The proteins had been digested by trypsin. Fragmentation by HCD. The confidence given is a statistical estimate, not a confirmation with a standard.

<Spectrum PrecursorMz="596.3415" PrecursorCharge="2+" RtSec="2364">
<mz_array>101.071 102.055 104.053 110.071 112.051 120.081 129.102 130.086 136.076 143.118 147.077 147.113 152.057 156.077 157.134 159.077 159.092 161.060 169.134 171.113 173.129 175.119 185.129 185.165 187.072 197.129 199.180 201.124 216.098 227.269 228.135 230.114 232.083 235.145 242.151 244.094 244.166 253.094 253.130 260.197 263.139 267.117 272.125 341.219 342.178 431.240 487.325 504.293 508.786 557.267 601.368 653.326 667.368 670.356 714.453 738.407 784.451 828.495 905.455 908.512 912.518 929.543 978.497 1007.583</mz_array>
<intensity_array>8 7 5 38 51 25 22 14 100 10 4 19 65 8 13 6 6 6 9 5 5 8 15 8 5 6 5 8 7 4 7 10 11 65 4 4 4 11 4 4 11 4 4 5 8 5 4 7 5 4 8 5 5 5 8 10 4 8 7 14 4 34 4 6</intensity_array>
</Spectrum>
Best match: YVTNLNNLIK 0.99
Modifications: none
Chemical formula: C54H90N14O16
Monoisotopic mass: 1190.6659 Da
Mass error: +2.1 ppm
Cleavages seen: 7 of 9
Measured neutral mass: 1190.668 Da
Peptide ends: one end was not made by the enzyme
Residues the ladder does not order: Y1-V2, N7-L8
What each peak is:
- 147.113: y1+
- 260.197: y2+
- 487.325: y4+
- 601.368: y5+
- 714.453: y6+
- 828.495: y7+
- 929.543: y8+
- 263.139: b2+
- 129.102: y1-H2O+
- 130.086: y1-NH3+
- 912.518: y8-NH3+
- 235.145: a2+
- 341.219: internal NLI
- 342.178: internal NLN
- 136.076: immonium Y